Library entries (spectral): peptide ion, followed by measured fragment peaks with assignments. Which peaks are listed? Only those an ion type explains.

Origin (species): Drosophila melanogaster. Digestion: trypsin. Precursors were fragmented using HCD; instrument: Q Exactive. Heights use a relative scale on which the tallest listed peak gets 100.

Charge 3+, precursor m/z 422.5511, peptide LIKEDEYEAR
```text
102.055 (25) Imm-E
136.076 (100) Imm-Y
158.092 (15) y1-NH3
175.119 (56) y1
199.180 (37) a2
227.175 (8) b2
240.134 (11) int KE-H2O
242.185 (7) int IK
246.156 (63) y2
258.145 (10) int KE
357.188 (11) y3-H2O
373.171 (9) int KED
375.198 (45) y3
486.259 (8) int IKED
502.213 (7) int KEDE
511.727 (9) y8-NH3++
520.233 (22) y8++
538.263 (28) y4
649.291 (12) y5-H2O
667.300 (12) y5
782.328 (20) y6
893.358 (9) y7-H2O
911.372 (44) y7
```
Estimated probability: 0.99

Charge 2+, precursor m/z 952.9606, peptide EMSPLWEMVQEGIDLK
```text
101.071 (30) Imm-Q
102.055 (26) a1
129.102 (54) y1-H2O
130.086 (22) y1-NH3
147.113 (55) y1
157.097 (20) int SP-CO
159.091 (68) Imm-W
167.081 (27) int SP-H2O
183.149 (100) int PL-CO
185.092 (58) int SP
201.123 (49) int ID-CO
211.144 (67) int PL
229.118 (49) int ID
233.095 (42) a2
243.079 (17) b2-H2O
260.196 (60) y2
261.090 (30) b2
280.165 (34) int SPL-H2O
286.139 (20) int GID
298.176 (51) int SPL
316.130 (41) int WE
330.112 (15) b3-H2O
348.123 (15) b3
375.224 (51) y3
397.224 (20) int PLW
427.162 (42) b4-H2O
540.242 (21) b5-H2O
545.329 (64) y5
657.307 (22) int PLWEM
674.377 (41) y6
726.326 (21) b6-H2O
779.398 (15) y13++
785.408 (35) y7-NH3
802.433 (35) y7
901.500 (34) y8
1032.542 (63) y9
1143.557 (16) y10-H2O
1161.581 (62) y10
1347.656 (57) y11
```
Estimated probability: 0.99

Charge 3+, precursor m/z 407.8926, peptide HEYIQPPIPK
```text
101.071 (55) Imm-Q
110.071 (56) Imm-H
129.102 (40) y1-H2O
130.086 (11) y1-NH3
136.076 (36) Imm-Y
147.113 (22) y1
183.149 (23) int PI-CO
195.113 (11) int PP
211.144 (7) int PI
226.155 (18) y2-H2O
239.114 (12) a2
244.165 (100) y2
249.098 (9) b2-H2O
267.108 (68) b2
276.181 (15) y5++
308.197 (29) int PPI
357.249 (6) y3
412.161 (78) b3-H2O
430.171 (84) b3
454.302 (20) y4
515.259 (16) a4
543.256 (35) b4
551.354 (64) y5
662.386 (7) y6-NH3
671.315 (5) b5
```
Estimated probability: 0.99

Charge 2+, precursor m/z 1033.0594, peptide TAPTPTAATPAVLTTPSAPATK
```text
129.102 (9) y1-H2O
145.097 (8) a2
147.113 (6) y1
169.096 (8) int AP
171.112 (31) int AV
173.091 (10) b2
181.097 (22) int PT-H2O
199.107 (59) int PT
248.159 (9) y2
252.133 (22) b3-H2O
268.165 (8) int PAV
270.144 (36) b3
327.165 (7) int SAPA
341.181 (30) int PTAA
353.181 (16) b4-H2O
371.191 (8) b4
381.247 (6) int PAVL
397.206 (12) int PTPT
416.249 (56) y4
424.217 (35) int PSAPA
442.228 (29) int PTAAT
450.233 (11) b5-H2O
468.241 (7) b5
482.299 (6) int PAVLT
487.288 (10) y5
525.266 (8) int PSAPAT
539.283 (15) int PTPTAA
622.318 (25) b7-H2O
640.331 (15) b7
671.371 (79) y7
693.360 (8) b8-H2O
772.416 (17) y8
794.398 (8) b9-H2O
838.962 (9) y18-H2O++
839.466 (11) y18-H2O++ M+1
847.966 (11) y18++
873.464 (20) y9
938.501 (6) y20-NH3++
986.548 (26) y10
1085.628 (10) y11
1253.707 (100) y13
1354.758 (22) y14
1425.790 (19) y15
1496.842 (8) y16
1694.933 (14) y18
```
Estimated probability: 0.99

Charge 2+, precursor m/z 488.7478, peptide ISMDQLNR
```text
101.071 (14) Imm-Q
104.053 (32) Imm-M
158.092 (11) y1-NH3
173.128 (49) a2
175.119 (57) y1
183.113 (9) b2-H2O
201.123 (46) b2
272.135 (12) y2-NH3
289.161 (11) y2
402.245 (13) y3
513.277 (10) y4-NH3
530.304 (58) y4
645.330 (47) y5
776.371 (52) y6
845.393 (9) y7-H2O
863.403 (100) y7
```
Estimated probability: 0.99

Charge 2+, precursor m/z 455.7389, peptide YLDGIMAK
```text
104.053 (3) Imm-M
129.102 (8) y1-H2O
130.086 (4) y1-NH3
136.076 (100) Imm-Y
147.113 (8) y1
200.139 (2) y2-H2O
201.123 (3) y2-NH3
218.150 (11) y2
229.119 (1) int LD
249.159 (33) a2
277.154 (3) b2
286.139 (19) int LDG
302.154 (2) int GIM
349.190 (14) y3
399.225 (1) int LDGI
417.178 (3) int DGIM
519.296 (8) y5
634.322 (20) y6
747.405 (6) y7
```
Estimated probability: 0.99